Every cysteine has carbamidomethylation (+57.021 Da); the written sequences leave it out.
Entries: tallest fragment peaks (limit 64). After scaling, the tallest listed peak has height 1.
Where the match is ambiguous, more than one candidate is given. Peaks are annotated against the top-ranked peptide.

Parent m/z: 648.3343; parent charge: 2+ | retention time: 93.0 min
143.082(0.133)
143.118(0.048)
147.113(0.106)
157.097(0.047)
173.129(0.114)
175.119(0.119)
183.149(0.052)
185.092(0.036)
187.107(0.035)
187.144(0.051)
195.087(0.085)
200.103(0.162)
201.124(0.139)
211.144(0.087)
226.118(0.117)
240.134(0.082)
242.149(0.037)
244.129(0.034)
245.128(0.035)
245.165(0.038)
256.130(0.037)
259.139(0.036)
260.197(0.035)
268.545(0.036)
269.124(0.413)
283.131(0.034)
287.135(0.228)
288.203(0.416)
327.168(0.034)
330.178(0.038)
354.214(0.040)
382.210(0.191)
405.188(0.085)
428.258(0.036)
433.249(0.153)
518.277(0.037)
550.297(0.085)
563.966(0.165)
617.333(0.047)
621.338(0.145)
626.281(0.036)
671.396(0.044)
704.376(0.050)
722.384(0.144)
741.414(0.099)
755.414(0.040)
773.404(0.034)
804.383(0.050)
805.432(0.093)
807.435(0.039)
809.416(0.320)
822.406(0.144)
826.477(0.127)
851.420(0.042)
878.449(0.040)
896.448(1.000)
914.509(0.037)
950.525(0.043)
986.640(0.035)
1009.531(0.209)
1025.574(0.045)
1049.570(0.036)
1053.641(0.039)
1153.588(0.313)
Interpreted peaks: b1+ 143.082 | int(SI-CO) 173.129 | y1+ 175.119 | b2+ 200.103 | int(SI) 201.124 | a3+ 259.139 | b3-H2O+ 269.124 | b3+ 287.135 | y2+ 288.203 | b4-H2O+ 382.210 | y4+ 550.297 | y5+ 621.338 | y6-H2O+ 704.376 | y6+ 722.384 | y7+ 809.416 | y8+ 896.448 | y9+ 1009.531 | y11+ 1153.588
Best candidate: [Carbamyl]-VGSISSTAFDIR
Posterior probability: 0.99
Mods: carbamylation on the N-terminus
Monoisotopic mass: 1294.6517 Da
Precursor error: +1.8 ppm
Matched intensity: 61%
Cleavages seen: 10 of 11
Stretches of unproven order: F9-D10

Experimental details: Derived from Homo sapiens. Conditions of this sample: strain: NB4; material: cells; medium: RPMI-1640; method: label-free nanoLC-MS/MS, Q Exactive, Top10 HCD. Ions fragmented via HCD.